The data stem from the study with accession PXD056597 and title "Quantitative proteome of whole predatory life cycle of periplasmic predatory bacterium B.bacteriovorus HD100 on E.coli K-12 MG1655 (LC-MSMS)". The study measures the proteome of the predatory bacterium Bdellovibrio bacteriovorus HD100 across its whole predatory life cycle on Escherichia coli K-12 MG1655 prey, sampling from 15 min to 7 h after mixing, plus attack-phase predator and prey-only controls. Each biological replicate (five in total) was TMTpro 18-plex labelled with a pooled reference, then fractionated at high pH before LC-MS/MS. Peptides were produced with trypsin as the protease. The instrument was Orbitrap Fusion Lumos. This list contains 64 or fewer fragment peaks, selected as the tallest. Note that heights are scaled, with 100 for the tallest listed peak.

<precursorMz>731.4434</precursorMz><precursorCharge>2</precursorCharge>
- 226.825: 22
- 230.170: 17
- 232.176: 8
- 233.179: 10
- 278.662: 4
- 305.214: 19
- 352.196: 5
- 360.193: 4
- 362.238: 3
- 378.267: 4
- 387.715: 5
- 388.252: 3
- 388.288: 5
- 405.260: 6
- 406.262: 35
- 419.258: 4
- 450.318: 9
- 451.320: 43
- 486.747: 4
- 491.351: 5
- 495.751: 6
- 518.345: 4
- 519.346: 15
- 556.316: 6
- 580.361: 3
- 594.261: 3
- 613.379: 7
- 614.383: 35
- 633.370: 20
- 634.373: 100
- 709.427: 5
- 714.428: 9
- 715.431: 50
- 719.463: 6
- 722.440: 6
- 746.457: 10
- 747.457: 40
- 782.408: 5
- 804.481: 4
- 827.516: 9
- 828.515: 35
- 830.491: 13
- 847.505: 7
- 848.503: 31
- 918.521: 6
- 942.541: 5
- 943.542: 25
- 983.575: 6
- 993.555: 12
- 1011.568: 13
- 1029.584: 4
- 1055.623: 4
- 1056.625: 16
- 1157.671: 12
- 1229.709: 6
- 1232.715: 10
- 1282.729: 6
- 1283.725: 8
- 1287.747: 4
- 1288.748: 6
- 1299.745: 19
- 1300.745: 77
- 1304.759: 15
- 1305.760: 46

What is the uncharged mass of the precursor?
It is 1460.872 Da, since (m/z − 1.00728) × 2 gives that value.

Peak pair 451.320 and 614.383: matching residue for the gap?
The residue matching the gap of 163.063 is tyrosine (Y), residue mass 163.063.

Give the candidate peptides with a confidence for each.
[+304.2071]-TIDITYK[+304.2071]
How sure: very strong, 99%

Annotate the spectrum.
305.214: tag ion; 378.267: a1; 406.262: b1; 451.320: y1; 491.351: a2; 519.346: b2; 614.383: y2; 634.373: b3; 715.431: y3; 719.463: a4; 722.440: parent-H2O(2+); 747.457: b4; 828.515: y4; 830.491: b5-H2O; 848.503: b5; 943.542: y5; 983.575: a6; 993.555: b6-H2O; 1011.568: b6; 1056.625: y6

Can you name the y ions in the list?
y1, y2, y3, y4, y5 and y6.

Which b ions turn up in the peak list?
b1, b2, b3, b4, b5 and b6.

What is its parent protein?
VWFA domain-containing protein (Bd0625, Q6MQ58), residues 382 to 388.